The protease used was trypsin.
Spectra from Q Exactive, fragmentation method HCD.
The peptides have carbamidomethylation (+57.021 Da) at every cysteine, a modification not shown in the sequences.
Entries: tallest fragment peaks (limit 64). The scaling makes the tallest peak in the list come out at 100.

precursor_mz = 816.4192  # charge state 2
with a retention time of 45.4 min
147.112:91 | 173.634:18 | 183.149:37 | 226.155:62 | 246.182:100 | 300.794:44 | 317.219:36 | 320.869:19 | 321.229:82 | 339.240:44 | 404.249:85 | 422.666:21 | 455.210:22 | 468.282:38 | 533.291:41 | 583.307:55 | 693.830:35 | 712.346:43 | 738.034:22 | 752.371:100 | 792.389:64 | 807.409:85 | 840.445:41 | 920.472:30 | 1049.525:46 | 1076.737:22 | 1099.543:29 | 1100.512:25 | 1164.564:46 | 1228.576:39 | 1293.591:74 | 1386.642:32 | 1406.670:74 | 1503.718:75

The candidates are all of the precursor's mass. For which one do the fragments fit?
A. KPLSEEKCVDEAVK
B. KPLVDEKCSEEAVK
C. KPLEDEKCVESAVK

Answer: C
Count of matched b and y ions: 11 for A, 11 for B and 23 for C.

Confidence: 0.99
Peaks accounted for: y1 (147.112) | y2 (246.182) | y3 (317.219) | y4 (404.249) | y5 (533.291) | y7 (792.389) | y8 (920.472) | y9 (1049.525) | y10 (1164.564) | y11 (1293.591) | y12 (1406.670) | y13 (1503.718) | y13++ (752.371) | b2 (226.155) | b3 (339.240) | b4 (468.282) | b5 (583.307) | b6 (712.346) | b7 (840.445) | b9 (1099.543) | b10 (1228.576) | b12 (1386.642) | b12++ (693.830) | b3-H2O (321.229) | precursor-H2O++ (807.409) | int. PLED (455.210)